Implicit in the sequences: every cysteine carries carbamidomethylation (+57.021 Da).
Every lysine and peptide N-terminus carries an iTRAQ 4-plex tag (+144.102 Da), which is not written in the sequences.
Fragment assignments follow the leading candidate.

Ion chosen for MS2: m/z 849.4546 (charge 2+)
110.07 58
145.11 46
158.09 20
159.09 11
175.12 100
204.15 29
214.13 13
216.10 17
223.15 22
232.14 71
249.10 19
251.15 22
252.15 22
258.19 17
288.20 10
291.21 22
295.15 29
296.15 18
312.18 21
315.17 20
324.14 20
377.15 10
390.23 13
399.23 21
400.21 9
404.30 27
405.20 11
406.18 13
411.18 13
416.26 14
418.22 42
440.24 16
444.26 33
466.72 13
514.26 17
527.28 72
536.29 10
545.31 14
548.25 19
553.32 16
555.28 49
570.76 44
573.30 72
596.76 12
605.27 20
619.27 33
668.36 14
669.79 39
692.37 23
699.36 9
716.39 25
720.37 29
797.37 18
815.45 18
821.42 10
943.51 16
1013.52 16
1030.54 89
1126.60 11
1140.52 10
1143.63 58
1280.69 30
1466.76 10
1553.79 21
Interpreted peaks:
* 175.12 = y1+ +R
* 312.18 = y2+ +H
* 440.24 = y3+ +Q
* 553.32 = y4+ +L
* 716.39 = y5+ +Y
* 815.45 = y6+ +V
* 943.51 = y7+ +Q
* 1030.54 = y8+ +S
* 1143.63 = y9+ +L
* 1280.69 = y10+ +H
* 1466.76 = y11+ +W
* 232.14 = b1+ +S
* 418.22 = b2+ +W
* 555.28 = b3+ +H
* 668.36 = b4+ +L
* 573.30 = b8++
* 158.09 = y1-NH3+
* 295.15 = y2-NH3+
* 536.29 = y4-NH3+
* 699.36 = y5-NH3+
* 1013.52 = y8-NH3+
* 1126.60 = y9-NH3+
* 400.21 = b2-H2O+
* 204.15 = a1+
* 390.23 = a2+
* 527.28 = a3+
* 216.10 = internal SQ
* 223.15 = internal HL-CO
* 251.15 = internal HL
* 296.15 = internal WH-CO
* 315.17 = internal SQV
* 324.14 = internal WH
* 110.07 = immonium H
* 159.09 = immonium W
* 145.11 = tag ion
Putative IDs:
* SWHLSQVYLQHR (high, 99%)
Mods: only the fixed ones | Calculated mass: 1696.8920 Da | Mass error: +1.6 ppm | Explained intensity: 66% | Cleavages seen: 11 of 11 | Protein: Alpha-N-acetylglucosaminidase (Naglu, O88325) | Order taken from the database: none

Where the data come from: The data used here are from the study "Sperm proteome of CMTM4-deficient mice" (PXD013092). Sample source (organism): Mus musculus. Sample details: material: sperm; itraq mix: Cmtm4 knockout and wild type. The proteins underwent trypsin digestion. Measurements were performed with Q Exactive as the instrument.